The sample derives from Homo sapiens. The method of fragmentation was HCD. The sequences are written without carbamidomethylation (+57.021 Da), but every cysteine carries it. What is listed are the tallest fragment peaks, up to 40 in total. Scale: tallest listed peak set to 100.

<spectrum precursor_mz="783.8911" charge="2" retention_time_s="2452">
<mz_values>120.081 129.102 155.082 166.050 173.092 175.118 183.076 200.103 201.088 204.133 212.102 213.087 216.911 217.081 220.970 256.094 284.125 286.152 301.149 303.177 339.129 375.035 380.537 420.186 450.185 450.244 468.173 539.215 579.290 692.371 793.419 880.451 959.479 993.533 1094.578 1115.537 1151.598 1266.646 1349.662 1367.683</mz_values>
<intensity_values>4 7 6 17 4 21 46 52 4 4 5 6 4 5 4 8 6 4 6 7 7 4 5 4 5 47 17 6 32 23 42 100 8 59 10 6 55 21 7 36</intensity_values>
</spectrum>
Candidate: AQTDGTLSTLEFQR (confidence 0.99)
Formula: C66H107N19O25; Intensity explained: 82%; Observed mass: 1565.768 Da; Residues the ladder does not order: A1-Q2
Explained peaks: 175.118 = y1 | 303.177 = y2 | 450.244 = y3 | 579.290 = y4 | 692.371 = y5 | 793.419 = y6 | 880.451 = y7 | 993.533 = y8 | 1094.578 = y9 | 1151.598 = y10 | 1266.646 = y11 | 1367.683 = y12 | 200.103 = b2 | 301.149 = b3 | 286.152 = y2-NH3 | 1349.662 = y12-H2O | 183.076 = b2-NH3 | 284.125 = b3-NH3 | 217.081 = int(TD) | 120.081 = immonium F